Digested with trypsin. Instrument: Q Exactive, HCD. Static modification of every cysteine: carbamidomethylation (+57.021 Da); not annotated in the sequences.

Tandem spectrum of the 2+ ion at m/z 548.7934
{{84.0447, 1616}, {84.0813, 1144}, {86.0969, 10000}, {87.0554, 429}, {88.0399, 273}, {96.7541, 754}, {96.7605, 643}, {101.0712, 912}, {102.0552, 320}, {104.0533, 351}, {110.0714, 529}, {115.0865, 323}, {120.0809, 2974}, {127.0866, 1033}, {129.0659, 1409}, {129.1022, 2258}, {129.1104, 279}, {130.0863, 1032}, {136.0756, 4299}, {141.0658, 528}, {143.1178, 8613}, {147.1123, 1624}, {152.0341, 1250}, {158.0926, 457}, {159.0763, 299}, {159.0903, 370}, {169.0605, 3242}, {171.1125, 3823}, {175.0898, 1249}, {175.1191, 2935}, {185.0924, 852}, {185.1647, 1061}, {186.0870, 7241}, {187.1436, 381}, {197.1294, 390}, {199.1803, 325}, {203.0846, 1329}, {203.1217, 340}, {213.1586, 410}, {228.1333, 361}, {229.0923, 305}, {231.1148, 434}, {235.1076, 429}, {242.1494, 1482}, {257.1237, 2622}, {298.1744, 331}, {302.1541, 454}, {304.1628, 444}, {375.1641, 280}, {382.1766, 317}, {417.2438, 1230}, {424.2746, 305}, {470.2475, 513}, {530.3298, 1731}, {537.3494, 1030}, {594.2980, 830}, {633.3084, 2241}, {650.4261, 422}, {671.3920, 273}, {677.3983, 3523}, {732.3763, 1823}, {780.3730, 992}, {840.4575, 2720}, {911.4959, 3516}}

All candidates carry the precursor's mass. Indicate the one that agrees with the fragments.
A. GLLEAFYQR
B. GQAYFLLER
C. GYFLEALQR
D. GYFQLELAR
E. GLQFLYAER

Result: B, GQAYFLLER. Matched b and y ions per candidate: 2 for A, 9 for B, 1 for C, 1 for D and 3 for E.

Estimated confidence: near certain, 99%
Marked peaks: 175.1191 is y1, 304.1628 is y2, 417.2438 is y3, 530.3298 is y4, 677.3983 is y5, 840.4575 is y6, 911.4959 is y7, 186.0870 is b2, 257.1237 is b3, 169.0605 is b2-NH3, 158.0926 is a2, 235.1076 is AY internal, 382.1766 is AYF internal, 84.0447 is E-H2O immonium, 86.0969 is L/I immonium, 101.0712 is Q immonium, 102.0552 is E immonium, 120.0809 is F immonium, 136.0756 is Y immonium